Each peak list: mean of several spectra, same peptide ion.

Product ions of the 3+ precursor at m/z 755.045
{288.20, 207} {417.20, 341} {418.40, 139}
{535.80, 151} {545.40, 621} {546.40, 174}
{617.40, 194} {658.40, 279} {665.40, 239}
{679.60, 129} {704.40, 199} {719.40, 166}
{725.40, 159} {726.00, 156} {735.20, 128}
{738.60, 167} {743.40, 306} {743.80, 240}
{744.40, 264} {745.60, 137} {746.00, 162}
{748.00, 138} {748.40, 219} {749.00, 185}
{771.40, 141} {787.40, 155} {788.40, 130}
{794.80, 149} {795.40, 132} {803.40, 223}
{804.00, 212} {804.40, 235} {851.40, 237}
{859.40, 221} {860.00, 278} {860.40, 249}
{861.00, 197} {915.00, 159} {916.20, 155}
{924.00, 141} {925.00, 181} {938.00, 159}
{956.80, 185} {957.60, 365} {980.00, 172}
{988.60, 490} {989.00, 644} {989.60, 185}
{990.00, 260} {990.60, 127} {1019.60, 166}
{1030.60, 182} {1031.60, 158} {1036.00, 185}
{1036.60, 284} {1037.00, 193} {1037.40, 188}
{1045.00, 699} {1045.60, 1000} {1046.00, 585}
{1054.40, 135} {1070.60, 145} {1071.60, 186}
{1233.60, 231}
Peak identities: 288.20 -> y2; 417.20 -> y3; 545.40 -> y4; 787.40 -> y6; 1030.60 -> y8; 771.40 -> b7; 957.60 -> b9; 1070.60 -> b10; 535.80 -> b10^2; 1233.60 -> b11; 617.40 -> b11^2; 860.00 -> b15^2; 924.00 -> b16^2; 988.60 -> b17^2; 1045.00 -> b18^2; 743.40 -> a7; 658.40 -> y5 or b6; 803.40 -> y13^2 or b14^2; 546.40 -> y4 13C
Candidate: QVSQSQLGELYDQELQELR
Est. probability: 99%
Modified residues: none
Formula: C96H155N27O36
Calculated monoisotopic mass: 2262.1128 Da
Intensity explained: 35%

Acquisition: In terms of species, the sample is from Danio rerio. The data were collected using CID fragmentation. Fragment m/z values are accurate only to about 0.5.